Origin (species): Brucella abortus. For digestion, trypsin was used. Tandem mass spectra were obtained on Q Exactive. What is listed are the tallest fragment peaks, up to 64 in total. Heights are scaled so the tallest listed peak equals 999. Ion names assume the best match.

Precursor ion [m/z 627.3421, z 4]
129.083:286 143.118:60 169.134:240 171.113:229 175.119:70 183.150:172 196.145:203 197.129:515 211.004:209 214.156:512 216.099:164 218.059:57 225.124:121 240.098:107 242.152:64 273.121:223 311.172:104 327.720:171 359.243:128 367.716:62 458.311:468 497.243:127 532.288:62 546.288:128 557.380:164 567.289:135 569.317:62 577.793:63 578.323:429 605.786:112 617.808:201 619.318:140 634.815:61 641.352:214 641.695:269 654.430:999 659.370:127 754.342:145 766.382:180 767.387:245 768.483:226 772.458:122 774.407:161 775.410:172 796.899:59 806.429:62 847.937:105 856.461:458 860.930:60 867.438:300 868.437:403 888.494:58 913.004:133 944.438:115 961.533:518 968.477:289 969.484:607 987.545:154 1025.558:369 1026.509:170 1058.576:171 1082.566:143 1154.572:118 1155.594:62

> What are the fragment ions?
- 175.119: y1
- 359.243: y3
- 458.311: y4
- 557.380: y5
- 654.430: y6
- 327.720: y6^2
- 768.483: y7
- 856.461: y15^2
- 913.004: y16^2
- 961.533: y17^2
- 641.352: y17^3
- 1025.558: y19^2
- 242.152: b2
- 847.937: y15-17^2
- 225.124: b2-17
- 311.172: b3-18
- 497.243: b5-17
- 567.289: b6-18
- 796.899: b15-18^2
- 860.930: b16-18^2
- 214.156: a2
- 273.121: int. SQG

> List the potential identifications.
QISQGAPITVDRDNDKNPVVALR (confidence 99%)

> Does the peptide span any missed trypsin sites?
After R12 and K16; 2 in total.

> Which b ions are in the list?
b2.